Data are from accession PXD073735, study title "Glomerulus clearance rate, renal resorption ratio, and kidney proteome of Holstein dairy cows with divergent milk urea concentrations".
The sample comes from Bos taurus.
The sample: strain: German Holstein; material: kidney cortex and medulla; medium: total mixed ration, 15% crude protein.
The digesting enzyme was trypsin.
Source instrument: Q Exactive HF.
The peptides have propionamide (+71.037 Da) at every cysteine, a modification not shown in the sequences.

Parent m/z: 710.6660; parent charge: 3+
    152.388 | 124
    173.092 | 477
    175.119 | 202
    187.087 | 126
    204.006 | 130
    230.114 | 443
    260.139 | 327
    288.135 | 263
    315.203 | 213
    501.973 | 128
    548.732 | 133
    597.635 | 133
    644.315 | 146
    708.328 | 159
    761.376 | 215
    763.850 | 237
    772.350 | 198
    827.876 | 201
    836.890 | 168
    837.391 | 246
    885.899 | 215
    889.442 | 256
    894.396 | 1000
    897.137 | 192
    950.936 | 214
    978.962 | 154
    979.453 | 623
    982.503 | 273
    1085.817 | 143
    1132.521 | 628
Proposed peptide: TAGIDEQENW[Trp->Kynurenin]HEGKENIR (very low)
Fragment ions: b(2) = 173.092, y(1) = 175.119, b(3) = 230.114, y(11) 2+ = 708.328, y(12)-NH3 2+ = 763.850, y(13)-H2O 2+ = 827.876, y(13) 2+ = 836.890, y(13) 2+ isotope = 837.391, y(14)-NH3 2+ = 885.899, y(14) 2+ = 894.396, y(15) 2+ = 950.936, y(16) 2+ = 979.453, y(8) = 982.503